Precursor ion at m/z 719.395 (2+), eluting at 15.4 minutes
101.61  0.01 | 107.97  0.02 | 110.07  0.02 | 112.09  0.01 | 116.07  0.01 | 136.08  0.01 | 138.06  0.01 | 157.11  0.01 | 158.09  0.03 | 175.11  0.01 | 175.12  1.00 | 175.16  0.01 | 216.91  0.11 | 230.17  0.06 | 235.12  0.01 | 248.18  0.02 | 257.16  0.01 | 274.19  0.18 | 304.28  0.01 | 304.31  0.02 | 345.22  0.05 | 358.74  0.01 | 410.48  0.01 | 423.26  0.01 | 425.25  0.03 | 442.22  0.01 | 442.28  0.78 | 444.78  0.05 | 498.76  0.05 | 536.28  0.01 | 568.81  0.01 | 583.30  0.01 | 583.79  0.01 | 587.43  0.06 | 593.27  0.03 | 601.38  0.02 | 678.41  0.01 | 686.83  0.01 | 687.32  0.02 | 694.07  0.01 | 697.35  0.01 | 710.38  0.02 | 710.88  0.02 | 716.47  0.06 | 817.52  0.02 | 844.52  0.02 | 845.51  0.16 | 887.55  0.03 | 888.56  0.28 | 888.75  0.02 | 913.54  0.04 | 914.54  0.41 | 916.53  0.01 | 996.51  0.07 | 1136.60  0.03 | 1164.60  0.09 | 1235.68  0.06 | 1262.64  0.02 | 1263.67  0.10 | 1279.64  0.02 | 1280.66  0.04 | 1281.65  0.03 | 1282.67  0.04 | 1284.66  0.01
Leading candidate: [TMT6plex]-K[TMT6plex]EEC[Trioxidation]PAVR 90%
Mods: a TMT 6/10/11-plex tag on the N-terminus, a TMT 6/10/11-plex tag on K1 and trioxidation on C4 | Molecular formula: C54[13C]8H106N14[15N]2O20S | Share of listed intensity explained: 66% | Backbone bonds with an ion: 7 of 7 | Protein match: Protein disulfide-isomerase (P4hb, P04785) | Position in protein: 311-318 | Neutral mass: 1436.775 Da | Order not fixed by the main ion series: none
Ion assignments: y1 at 175.12 | y4 at 442.28 | y2 at 274.19 | b3 at 845.51 | b7 at 1263.67 | b6 at 1164.60 | b4 at 996.51 | a7 at 1235.68 | intact tag at 230.17 | b1 at 587.43 | b2 at 716.47 | y3 at 345.22 | b4 2+ at 498.76 | a6 at 1136.60 | y5 at 593.27 | y4-NH3 at 425.25 | y1-NH3 at 158.09 | a3 at 817.52 | parent-NH3 2+ at 710.88 | parent-H2O 2+ at 710.38 | y2-NH3 at 257.16 | Imm-R-NH3 at 112.09 | y1-H2O at 157.11

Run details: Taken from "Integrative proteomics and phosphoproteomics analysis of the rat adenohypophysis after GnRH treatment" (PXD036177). Species: Rattus norvegicus. Conditions of this sample: material: adenohypophysis; multiplexed conditions: negative control and GnRH (gonadorelin) treated. Digest: trypsin. Tandem mass spectra were obtained on Q Exactive HF by means of HCD fragmentation.